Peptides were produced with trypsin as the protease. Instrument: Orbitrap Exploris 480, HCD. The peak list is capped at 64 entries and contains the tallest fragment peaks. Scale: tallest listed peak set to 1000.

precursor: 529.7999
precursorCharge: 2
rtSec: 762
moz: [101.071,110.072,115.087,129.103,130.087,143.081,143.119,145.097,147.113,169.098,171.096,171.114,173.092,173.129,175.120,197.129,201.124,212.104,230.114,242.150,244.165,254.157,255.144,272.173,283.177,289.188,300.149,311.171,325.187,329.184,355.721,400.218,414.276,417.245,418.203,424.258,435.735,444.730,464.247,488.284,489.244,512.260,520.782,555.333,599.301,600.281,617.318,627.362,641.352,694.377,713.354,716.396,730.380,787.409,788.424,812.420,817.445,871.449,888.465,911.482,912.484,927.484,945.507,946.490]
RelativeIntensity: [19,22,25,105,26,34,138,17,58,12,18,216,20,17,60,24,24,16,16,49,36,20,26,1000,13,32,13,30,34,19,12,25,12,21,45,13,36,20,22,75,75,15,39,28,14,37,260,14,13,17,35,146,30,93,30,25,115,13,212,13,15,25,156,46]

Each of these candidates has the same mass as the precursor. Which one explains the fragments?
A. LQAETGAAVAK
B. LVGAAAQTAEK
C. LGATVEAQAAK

C

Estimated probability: 0.99
Matched peaks:
mz,ion
147.11,y1
289.19,y3
417.25,y4
488.28,y5
716.40,y7
817.45,y8
945.51,y10
171.11,b2
242.15,b3
912.48,b10
129.10,y1-H2O
130.09,y1-NH3
201.12,y2-NH3
400.22,y4-NH3
871.45,y9-NH3
435.74,y9-H2O++
927.48,y10-H2O
464.25,y10-H2O++
325.19,b4-H2O
424.26,b5-H2O
143.12,a2
115.09,AA-CO internal
143.08,AA internal
145.10,AT-CO internal
173.09,AT internal
212.10,GAT-H2O internal
230.11,GAT internal
329.18,GATV internal
101.07,Q immonium